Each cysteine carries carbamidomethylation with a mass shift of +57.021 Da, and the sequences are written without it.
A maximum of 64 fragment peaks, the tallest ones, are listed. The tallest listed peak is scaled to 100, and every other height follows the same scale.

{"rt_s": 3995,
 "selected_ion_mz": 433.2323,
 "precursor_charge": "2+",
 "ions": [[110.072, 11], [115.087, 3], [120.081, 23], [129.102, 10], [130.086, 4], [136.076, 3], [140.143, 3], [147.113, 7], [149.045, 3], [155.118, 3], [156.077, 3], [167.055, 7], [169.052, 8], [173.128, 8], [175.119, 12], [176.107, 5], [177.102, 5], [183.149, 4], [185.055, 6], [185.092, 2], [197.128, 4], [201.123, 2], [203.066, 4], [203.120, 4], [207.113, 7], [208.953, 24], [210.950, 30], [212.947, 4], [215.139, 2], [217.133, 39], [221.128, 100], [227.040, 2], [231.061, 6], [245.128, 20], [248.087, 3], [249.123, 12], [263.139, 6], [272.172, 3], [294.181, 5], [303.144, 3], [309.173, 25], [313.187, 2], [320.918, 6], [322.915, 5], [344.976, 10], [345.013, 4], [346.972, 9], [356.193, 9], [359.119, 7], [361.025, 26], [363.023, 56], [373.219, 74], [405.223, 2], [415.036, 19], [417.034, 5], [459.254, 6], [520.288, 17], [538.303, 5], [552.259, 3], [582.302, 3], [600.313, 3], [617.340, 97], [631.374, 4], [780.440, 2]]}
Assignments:
mz,ion
175.119,y(1)
373.219,y(3)
520.288,y(4)
617.340,y(5)
309.173,y(5)^2
249.123,b(2)
356.193,y(3)-17
600.313,y(5)-17
221.128,a(2)
217.133,internal-FP-28
245.128,internal-FP
120.081,immonium F
Best candidate: TFPFPTR
Confidence in the match: 0.85
Alternatives: none close
PTMs: none
Theoretical neutral mass: 864.4494 Da
Precursor error: +0.8 ppm
Explained intensity: 53%
Source protein: Ankyrin repeat protein (A0A0F7SG23)
Location: 309-315
Neutral mass: 864.450 Da

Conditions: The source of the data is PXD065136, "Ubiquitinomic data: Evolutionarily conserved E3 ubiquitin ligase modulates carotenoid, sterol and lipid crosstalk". The sample was prepared from Phaffia rhodozyma. Sample details: strain: CBS 6938; genotype: wild type; material: cells; time: 12 h culture; extract: K-ε-GG ubiquitin remnant peptide enrichment. Enzyme: trypsin. Run on Q Exactive HF-X, fragmented with HCD.